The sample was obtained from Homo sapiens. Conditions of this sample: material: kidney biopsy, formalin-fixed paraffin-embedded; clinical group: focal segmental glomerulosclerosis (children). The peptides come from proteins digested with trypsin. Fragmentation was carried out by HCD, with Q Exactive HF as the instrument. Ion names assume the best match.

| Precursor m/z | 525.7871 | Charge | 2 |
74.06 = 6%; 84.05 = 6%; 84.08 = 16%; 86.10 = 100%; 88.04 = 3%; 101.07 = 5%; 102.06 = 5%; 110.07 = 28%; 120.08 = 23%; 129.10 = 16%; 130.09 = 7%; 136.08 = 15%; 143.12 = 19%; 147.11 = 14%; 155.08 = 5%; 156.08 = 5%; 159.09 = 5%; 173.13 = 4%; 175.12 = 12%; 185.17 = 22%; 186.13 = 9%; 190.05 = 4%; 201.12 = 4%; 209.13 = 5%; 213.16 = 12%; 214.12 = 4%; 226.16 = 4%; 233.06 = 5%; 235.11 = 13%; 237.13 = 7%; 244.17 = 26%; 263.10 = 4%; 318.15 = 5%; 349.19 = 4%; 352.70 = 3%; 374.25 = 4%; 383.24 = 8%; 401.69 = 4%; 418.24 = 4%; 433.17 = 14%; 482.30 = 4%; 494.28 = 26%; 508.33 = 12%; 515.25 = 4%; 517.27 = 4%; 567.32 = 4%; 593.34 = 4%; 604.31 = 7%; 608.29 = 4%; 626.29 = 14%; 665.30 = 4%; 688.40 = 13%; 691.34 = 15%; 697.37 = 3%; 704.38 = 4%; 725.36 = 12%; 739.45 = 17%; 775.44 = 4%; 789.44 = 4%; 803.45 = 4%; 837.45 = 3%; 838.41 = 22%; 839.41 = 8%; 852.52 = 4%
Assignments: 84.05 is immonium E-H2O | 86.10 is immonium L/I | 102.06 is immonium E | 120.08 is immonium F | 175.12 is y1 | 185.17 is a2 | 213.16 is b2 | 418.24 is y4 | 517.27 is parent-NH3(2+) | 604.31 is y6 | 691.34 is y7 | 838.41 is y8
Possible peptides:
* VLFSGEVSGR: confident
Modified residues: none
Theoretical neutral mass: 1049.5506 Da
Precursor mass error: +8.6 ppm
Matched intensity: 35%
Bonds covered: 5 of 9
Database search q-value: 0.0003
Source protein: WD repeat-containing protein 72 (WDR72, Q3MJ13)
Protein positions: 339-348
Order not fixed by the main ion series: V1-L2, G5-E6, V7-G9